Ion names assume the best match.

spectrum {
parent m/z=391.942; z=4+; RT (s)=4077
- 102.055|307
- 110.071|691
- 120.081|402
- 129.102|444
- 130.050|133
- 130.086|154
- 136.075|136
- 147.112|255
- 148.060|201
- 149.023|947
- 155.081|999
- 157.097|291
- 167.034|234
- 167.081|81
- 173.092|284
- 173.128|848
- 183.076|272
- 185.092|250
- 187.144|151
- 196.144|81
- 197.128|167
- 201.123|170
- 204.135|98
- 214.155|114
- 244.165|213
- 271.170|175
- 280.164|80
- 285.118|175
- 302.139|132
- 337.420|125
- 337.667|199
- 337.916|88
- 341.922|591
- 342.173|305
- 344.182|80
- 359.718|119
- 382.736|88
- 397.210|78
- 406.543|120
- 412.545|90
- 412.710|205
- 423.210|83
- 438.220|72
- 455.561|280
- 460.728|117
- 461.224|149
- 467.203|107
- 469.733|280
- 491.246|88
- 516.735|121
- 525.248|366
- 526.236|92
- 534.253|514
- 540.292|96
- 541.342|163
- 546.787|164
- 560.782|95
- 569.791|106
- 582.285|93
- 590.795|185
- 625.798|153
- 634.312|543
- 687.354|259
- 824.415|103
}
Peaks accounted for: [(148.060, "y1 +E"), (285.118, "y2 +H"), (540.292, "y4 +RV"), (687.354, "y5 +F"), (344.182, "y5²⁺"), (824.415, "y6 +H"), (412.710, "y6²⁺"), (469.733, "y7²⁺ +N"), (534.253, "y8²⁺ +E"), (590.795, "y9²⁺ +I"), (634.312, "y10²⁺ +S"), (423.210, "y10³⁺"), (455.561, "y11³⁺ +P"), (341.922, "y11⁴⁺"), (130.050, "y1-H2O"), (460.728, "y7-H2O²⁺"), (461.224, "y7-NH3²⁺"), (525.248, "y8-H2O²⁺"), (625.798, "y10-NH3²⁺"), (183.076, "b2-H2O"), (582.285, "b10-H2O²⁺"), (102.055, "a1"), (173.092, "a2"), (157.097, "PS-CO internal"), (167.081, "PS-H2O internal"), (173.128, "SI-CO internal"), (185.092, "PS internal"), (201.123, "SI internal"), (110.071, "H immonium"), (120.081, "F immonium"), (342.173, "y11⁴⁺ isotope")]
Interpretation: EAPSIENHFRVHE
Probability correct: 99%
Molecular formula: C68H101N21O22 | Monoisotopic mass: 1563.7430 Da | Intensity explained: 57% | From protein: Mitochondrial protein C2orf69 (C2orf69, Q8N8R5) | Position in protein: 371-383 | Cleavage: one end was not made by the enzyme

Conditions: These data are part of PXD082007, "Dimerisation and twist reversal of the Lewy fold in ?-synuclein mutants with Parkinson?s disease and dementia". Source organism: Homo sapiens. Sample conditions: material: brain; extract: sarkosyl-insoluble fraction; method: label-free LC-MS/MS, Q Exactive Plus. Cleaved with trypsin. Spectra were acquired by HCD fragmentation.